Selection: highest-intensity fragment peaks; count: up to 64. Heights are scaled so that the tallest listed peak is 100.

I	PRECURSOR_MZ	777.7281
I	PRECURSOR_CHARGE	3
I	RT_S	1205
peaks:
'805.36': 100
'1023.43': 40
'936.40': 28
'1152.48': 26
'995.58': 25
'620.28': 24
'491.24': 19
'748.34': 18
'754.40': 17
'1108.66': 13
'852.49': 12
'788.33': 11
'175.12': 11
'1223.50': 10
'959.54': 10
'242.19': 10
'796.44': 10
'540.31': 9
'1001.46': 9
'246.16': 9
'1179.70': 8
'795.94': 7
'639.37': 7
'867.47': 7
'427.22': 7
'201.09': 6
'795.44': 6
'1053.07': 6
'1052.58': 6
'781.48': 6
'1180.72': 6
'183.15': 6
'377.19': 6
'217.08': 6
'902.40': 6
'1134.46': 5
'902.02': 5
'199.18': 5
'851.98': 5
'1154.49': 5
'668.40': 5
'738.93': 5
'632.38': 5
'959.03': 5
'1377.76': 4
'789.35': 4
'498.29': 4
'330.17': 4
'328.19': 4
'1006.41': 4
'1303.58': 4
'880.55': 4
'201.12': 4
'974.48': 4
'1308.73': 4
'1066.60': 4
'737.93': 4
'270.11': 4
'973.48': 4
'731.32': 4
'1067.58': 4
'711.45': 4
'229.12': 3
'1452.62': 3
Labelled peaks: y1 = 175.12 | int AE = 201.09 | int IS = 201.12 | int SE = 217.08 | int DL = 229.12 | b2 = 242.19 | y2 = 246.16 | int LVD = 328.19 | int ISE = 330.17 | y3 = 377.19 | int PISE = 427.22 | y4 = 491.24 | b9^2+ = 498.29 | int PISEL = 540.31 | y5 = 620.28 | int PISELV = 639.37 | b6 = 668.40 | y6-17 = 731.32 | y6 = 748.34 | b7 = 781.48 | y7-17 = 788.33 | y7 = 805.36 | b8 = 880.55 | y8 = 936.40 | b9 = 995.58 | y9-17 = 1006.41 | y9 = 1023.43 | b10 = 1108.66 | y10-18 = 1134.46 | y10 = 1152.48 | b11 = 1179.70 | y11 = 1223.50 | b12 = 1308.73 | b13-18 = 1377.76
Leading candidate: LKPISELVDLAESMGQENMAR, probability 99%
Chemical formula: C98H167N27O34S2; Theoretical neutral mass: 2330.1610 Da; Bonds covered: 16 of 20; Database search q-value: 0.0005; Order not shown by the fragments: L1-K2, P3-E6

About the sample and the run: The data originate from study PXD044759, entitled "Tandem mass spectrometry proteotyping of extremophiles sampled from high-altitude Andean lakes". Recorded for this sample: organism: unclassified Chromatiaceae bacterium; strain: isolate SS13; material: cells. Proteolysis: trypsin. The data come from Q Exactive HF.